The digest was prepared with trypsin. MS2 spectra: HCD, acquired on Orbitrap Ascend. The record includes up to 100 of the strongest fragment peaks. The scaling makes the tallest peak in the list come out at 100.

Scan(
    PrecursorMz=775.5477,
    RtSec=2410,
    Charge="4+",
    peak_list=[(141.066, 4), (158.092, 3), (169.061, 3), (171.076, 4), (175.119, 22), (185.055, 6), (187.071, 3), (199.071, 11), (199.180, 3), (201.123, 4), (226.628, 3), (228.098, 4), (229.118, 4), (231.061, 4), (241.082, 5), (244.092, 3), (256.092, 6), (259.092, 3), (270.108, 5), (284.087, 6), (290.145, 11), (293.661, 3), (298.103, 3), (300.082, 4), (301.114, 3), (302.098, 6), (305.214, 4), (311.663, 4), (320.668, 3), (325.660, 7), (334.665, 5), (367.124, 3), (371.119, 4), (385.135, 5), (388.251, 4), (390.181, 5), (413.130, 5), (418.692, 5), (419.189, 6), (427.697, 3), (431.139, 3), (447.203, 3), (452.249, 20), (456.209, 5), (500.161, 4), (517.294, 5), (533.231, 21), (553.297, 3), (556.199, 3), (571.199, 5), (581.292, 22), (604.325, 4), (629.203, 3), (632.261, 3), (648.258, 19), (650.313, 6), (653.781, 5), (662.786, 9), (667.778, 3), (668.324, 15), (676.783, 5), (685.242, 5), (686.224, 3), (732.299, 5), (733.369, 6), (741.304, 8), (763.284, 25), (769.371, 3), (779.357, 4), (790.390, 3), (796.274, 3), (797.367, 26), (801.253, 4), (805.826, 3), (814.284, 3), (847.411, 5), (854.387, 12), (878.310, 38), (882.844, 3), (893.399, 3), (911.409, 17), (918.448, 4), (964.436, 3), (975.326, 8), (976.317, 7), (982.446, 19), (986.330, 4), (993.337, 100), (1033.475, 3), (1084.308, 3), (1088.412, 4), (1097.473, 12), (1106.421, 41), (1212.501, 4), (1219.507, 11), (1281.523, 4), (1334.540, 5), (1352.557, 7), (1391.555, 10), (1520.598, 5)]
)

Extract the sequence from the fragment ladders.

Precursor m/z 775.5477, charge 4+, neutral mass 3098.162 Da.

y fragments, read from the C-terminus, starting with one water and one proton (19.018):
y1 175.119: +156.101 = R
y2 290.145: +115.026 = D
y3 419.189: +129.044 = E
y4 533.231: +114.042 = N
y5 648.258: +115.027 = D
y6 763.284: +115.026 = D
y7 878.310: +115.026 = D
y8 993.337: +115.027 = D
y9 1106.421: +113.084 = L/I
y10 1219.507: +113.086 = L/I
y11 1334.540: +115.033 = D
y12 1391.555: +57.015 = G
y13 1520.598: +129.043 = E
Between the last y ion and the whole peptide (MH+): 1578.57 = an unread stretch

b ions, from the N-terminus, starting at a proton (1.007):
b1 452.249: +451.242 = M(+15.99) with the terminal +304.21
b2 581.292: +129.043 = E
b3 668.324: +87.032 = S
b4 797.367: +129.043 = E
b5 854.387: +57.020 = G
b6 911.409: +57.022 = G
b7 982.446: +71.037 = A
b8 1097.473: +115.027 = D
b9 1212.501: +115.028 = D

The complement of y 1520.598 lies 367.08 from b 1212.501: an unread stretch

Combined: (tmtpro)-M(ox)ESEGGADD<367.08>EGDLLDDDDNEDR. These steps give only the mass of each gap. Mass does not tell L from I, so L stands for either.

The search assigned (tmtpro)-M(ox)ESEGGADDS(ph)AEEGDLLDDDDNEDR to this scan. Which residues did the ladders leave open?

S(ph)AE accounts for the 367.08 gap (calc. 367.078).
Peptide mass: 3098.163 Da (calculated).

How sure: 0.99
Annotated peaks: y8 at 993.337 | y9 at 1106.421 | y7 at 878.310 | b4 at 797.367 | y6 at 763.284 | b2 at 581.292 | y1 at 175.119 | y4 at 533.231 | b1 at 452.249 | y5 at 648.258 | b7 at 982.446 | b6 at 911.409 | b3 at 668.324 | b8 at 1097.473 | b5 at 854.387 | y10 at 1219.507 | y2 at 290.145 | y12 at 1391.555 | y8-H2O at 975.326 | y8-NH3 at 976.317 | b11-H3PO4 at 1352.557 | b4-CH4SO at 733.369 | b3-H2O at 650.313 | int. ADD at 302.098 | y3 at 419.189 | y13 at 1520.598 | y11 at 1334.540 | b2-CH4SO at 517.294 | b6-CH4SO at 847.411 | int. EE-H2O at 241.082 | tag ion at 305.214 | b4-H2O at 779.357 | int. DD at 231.061 | int. DL-CO at 201.123 | int. DL at 229.118 | b3-CH4SO at 604.325 | y9-H2O at 1088.412 | b10-H3PO4 at 1281.523 | b9 at 1212.501 | b7-CH4SO at 918.448 | int. GGAD at 301.114 | b5-CH4SO at 790.390 | int. EE at 259.092 | a4 at 769.371 | b8-CH4SO at 1033.475 | b7-H2O at 964.436 | int. NE at 244.092 | int. EG-H2O at 169.061 | a2 at 553.297 | y1-NH3 at 158.092 | b6-H2O at 893.399 | int. EEGD at 431.139 | int. EG at 187.071